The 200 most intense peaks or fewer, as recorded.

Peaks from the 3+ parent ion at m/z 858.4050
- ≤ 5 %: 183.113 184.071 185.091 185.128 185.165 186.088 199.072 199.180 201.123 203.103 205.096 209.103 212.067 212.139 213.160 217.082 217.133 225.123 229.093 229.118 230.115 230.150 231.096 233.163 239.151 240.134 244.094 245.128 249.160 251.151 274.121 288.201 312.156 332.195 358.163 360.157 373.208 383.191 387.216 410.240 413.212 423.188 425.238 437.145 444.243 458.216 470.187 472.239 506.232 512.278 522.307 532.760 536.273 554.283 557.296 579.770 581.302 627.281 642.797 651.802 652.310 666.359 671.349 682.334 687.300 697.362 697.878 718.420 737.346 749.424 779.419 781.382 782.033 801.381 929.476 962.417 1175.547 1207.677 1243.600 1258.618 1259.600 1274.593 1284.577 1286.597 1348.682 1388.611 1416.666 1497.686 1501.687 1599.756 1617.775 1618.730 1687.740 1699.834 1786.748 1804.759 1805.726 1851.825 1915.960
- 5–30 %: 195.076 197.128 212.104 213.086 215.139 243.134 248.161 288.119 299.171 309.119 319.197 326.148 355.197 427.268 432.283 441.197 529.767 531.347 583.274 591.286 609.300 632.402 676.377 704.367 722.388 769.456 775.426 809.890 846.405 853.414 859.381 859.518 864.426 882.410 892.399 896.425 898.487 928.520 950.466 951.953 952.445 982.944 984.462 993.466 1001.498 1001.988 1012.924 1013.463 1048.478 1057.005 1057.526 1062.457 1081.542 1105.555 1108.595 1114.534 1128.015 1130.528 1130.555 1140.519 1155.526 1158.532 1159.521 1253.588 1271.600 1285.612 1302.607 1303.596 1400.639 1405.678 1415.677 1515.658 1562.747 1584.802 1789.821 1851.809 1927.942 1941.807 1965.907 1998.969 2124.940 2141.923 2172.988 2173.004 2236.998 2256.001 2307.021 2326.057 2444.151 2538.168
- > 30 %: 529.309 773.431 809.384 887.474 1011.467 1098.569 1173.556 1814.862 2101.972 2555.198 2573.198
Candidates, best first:
1. ETGLAHLC[Carbamidomethyl]EFIEDC[Carbamidomethyl]EHTVLATK, secure
Formula: C110H173N29O38S2 | Explained intensity: 36% | Bonds covered: 20 of 21 | Protein: Coatomer subunit gamma-2 (copg2, Q9PUE4) | Taxon: Danio rerio | Residues whose order the peaks leave open: T21-K22
Fragment matches: 203.10 = a2 | 213.09 = b2-H2O | 230.15 = y2-H2O | 231.10 = b2 | 248.16 = y2 | 288.12 = b3 | 319.20 = y3 | 358.16 = IED internal | 383.19 = b4-H2O | 432.28 = y4 | 437.15 = C[Carbamidomethyl]EF internal | 444.24 = a5 | 472.24 = b5 | 506.23 = b9++ | 529.77 = y9++ | 531.35 = y5 | 579.77 = b10++ | 581.30 = a6 | 591.29 = b6-H2O | 609.30 = b6 | 632.40 = y6 | 642.80 = y11-H2O++ | 651.80 = y11++ | 652.31 = y11++ iso1 | 704.37 = b7-H2O | 722.39 = b7 | 769.46 = y7 | 846.41 = y14++ | 882.41 = b8 | 898.49 = y8 | 962.42 = b16-H2O++ | 982.94 = y16++ | 993.47 = b9-H2O | 1011.47 = b9 | 1012.92 = b17-H2O++ | 1062.46 = b18-H2O++ | 1128.02 = b19++ | 1130.53 = a10 | 1140.52 = b10-H2O | 1155.53 = y10-H2O | 1158.53 = b10 | 1173.56 = y10 | 1253.59 = b11-H2O | 1271.60 = b11 | 1284.58 = y11-H2O | 1302.61 = y11 | 1400.64 = b12 | 1415.68 = y12 | 1497.69 = b13-H2O | 1515.66 = b13 | 1562.75 = y13 | 1786.75 = b15-H2O | 1804.76 = b15 | 1851.81 = y15 | 1941.81 = b16 | 2101.97 = y17 | 2141.92 = b18 | 2173.00 = y18 | 2237.00 = b19-H2O | 2326.06 = b20 | 2444.15 = y21 | 2573.20 = prec

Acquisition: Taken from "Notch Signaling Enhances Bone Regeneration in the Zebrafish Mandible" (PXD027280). Sampled organism(s): Danio rerio. Sample conditions: material: regenerating mandible tissue. Cleaved with trypsin. The data come from Q Exactive HF. Fragment m/z values are singly charged equivalents where a charge could be assigned, and as recorded otherwise.